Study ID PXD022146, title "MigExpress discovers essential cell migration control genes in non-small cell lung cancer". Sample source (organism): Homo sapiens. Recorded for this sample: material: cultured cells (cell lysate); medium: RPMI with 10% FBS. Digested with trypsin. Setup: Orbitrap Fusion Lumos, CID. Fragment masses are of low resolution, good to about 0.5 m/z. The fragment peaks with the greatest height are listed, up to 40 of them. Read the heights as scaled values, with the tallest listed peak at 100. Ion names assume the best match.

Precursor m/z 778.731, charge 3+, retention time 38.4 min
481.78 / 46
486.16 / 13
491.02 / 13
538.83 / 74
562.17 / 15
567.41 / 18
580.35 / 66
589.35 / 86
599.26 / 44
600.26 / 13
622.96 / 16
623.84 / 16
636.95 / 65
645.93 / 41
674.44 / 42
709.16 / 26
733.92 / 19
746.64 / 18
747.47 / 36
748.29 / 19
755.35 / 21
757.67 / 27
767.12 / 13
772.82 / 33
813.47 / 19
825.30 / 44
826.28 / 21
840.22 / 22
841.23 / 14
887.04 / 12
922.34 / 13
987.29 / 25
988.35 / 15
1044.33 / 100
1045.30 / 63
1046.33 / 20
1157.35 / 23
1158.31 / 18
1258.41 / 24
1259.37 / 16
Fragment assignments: 1044.33 (y9); 589.35 (b9²⁺); 538.83 (b8²⁺); 580.35 (b9-H2O²⁺); 636.95 (b10-H2O²⁺); 1045.30 (y9 iso1); 481.78 (b7²⁺); 825.30 (b6); 599.26 (b4); 674.44 (b11²⁺); 645.93 (b10²⁺); 772.82 (precursor-H2O³⁺); 709.16 (y6); 987.29 (y8); 1258.41 (y11); 1157.35 (y10); 840.22 (y7); 755.35 (y13²⁺); 826.28 (b6 iso1); 813.47 (b13²⁺); 1158.31 (y10 iso1); 1259.37 (y11 iso1); 988.35 (y8 iso1); 562.17 (y5); 841.23 (y7 iso1); 922.34 (b15²⁺); 491.02 (y4); 486.16 (b3); 600.26 (b4 iso1); 887.04 (b14²⁺)
Candidate peptides: {"[TMT6plex]-AANIPEHNTIGFMFAC[Carbamidomethyl]VGR": 0.99}
Chemical formula: C100[13C]4H161N28[15N]O28S2; Monoisotopic mass: 2333.1612 Da; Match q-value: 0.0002; Source protein: F-box only protein 22 (FBXO22, Q8NEZ5); Position in protein: 311-329; Precursor neutral mass: 2333.171 Da; Order taken from the database: A1-N3, P5-E6, C16-R19